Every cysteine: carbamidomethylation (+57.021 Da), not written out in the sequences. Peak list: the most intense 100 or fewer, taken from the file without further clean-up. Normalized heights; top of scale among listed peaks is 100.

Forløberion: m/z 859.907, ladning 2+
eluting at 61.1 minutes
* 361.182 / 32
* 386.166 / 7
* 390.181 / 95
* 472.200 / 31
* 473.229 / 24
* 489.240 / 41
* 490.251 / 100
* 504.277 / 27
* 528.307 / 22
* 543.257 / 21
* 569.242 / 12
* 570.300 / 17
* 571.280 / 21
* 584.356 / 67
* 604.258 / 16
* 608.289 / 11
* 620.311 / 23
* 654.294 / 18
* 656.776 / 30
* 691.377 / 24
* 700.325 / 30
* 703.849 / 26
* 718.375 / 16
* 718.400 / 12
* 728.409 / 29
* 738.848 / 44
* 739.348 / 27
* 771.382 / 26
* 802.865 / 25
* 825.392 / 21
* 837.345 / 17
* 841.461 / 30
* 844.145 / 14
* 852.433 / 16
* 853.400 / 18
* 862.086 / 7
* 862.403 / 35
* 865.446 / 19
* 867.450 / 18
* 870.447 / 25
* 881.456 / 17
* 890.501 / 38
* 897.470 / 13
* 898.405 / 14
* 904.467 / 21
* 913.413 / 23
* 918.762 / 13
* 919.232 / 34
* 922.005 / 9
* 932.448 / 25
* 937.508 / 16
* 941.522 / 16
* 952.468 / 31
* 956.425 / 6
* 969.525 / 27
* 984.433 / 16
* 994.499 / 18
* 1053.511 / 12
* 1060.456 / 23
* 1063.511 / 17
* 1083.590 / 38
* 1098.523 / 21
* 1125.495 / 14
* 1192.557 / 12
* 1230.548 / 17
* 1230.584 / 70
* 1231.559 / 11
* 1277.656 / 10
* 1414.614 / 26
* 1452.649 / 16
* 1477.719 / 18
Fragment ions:
m/z 504.277: y5
m/z 718.375: y7 +VD
m/z 865.446: y8 +F
m/z 952.468: y9 +S
m/z 1230.548: y11 +DY
m/z 738.848: y13^2 +FV
m/z 802.865: y14^2 +Q
m/z 390.181: b3 +NQF
m/z 489.240: b4 +V
m/z 1098.523: y10-NH3
m/z 837.345: b7-NH3
m/z 739.348: y13^2 13C
m/z 1231.559: y11 13C
Suggested sequence: NQFVDYSFVDNTAAK (confidence 0.99)
Mods: none
Elemental formula: C77H111N19O26
Matched intensity: 23%
Bonds covered: 8 of 14
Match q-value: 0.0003
From protein: IrrE N-terminal-like domain-containing protein (Fjoh_0920, A5FLG1)
Location: 300-314
Order taken from the database: D5-Y6, V9-D10, N11-K15

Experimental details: The sample originates from Flavobacterium johnsoniae. Conditions of this sample: medium: CYE medium. Proteolysis: trypsin. For these measurements the instrument was timsTOF Pro.